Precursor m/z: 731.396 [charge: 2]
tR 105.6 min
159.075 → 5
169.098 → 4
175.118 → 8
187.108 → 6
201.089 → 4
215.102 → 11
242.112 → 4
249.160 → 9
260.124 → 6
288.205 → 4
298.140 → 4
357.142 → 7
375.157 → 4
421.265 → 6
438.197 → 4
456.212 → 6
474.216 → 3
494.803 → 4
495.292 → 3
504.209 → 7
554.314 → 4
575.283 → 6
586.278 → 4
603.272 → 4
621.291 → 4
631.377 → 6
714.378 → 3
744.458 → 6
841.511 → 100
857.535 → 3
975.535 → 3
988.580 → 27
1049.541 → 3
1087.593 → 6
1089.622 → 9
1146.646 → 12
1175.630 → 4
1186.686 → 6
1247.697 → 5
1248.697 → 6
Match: VDTGTFPITEIIR - 99%
Mods: none
Elemental formula: C66H108N16O21
Intensity explained: 74%
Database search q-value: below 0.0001
Observed mass: 1460.777 Da
Residues whose order the peaks leave open: V1-D2, T9-I11
Fragment assignments: {"y1+": 175.12, "y2+": 288.21, "y5+": 631.38, "y6+": 744.46, "y7+": 841.51, "y7++": 421.27, "y8+": 988.58, "y9+": 1089.62, "y10+": 1146.65, "y11+": 1247.70, "b2+": 215.10, "b5+": 474.22, "b6+": 621.29, "b3-H2O+": 298.14, "b5-H2O+": 456.21, "b6-H2O+": 603.27, "a2+": 187.11, "int(TG)": 159.08, "int(TGT-H2O)": 242.11, "int(TGT)": 260.12, "int(PITEI)": 554.31, "y11+ isotope": 1248.70}

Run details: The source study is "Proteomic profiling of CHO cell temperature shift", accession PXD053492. Species: Cricetulus griseus. Protease: trypsin. Peptides were fragmented with HCD and the spectra were recorded on Orbitrap Eclipse.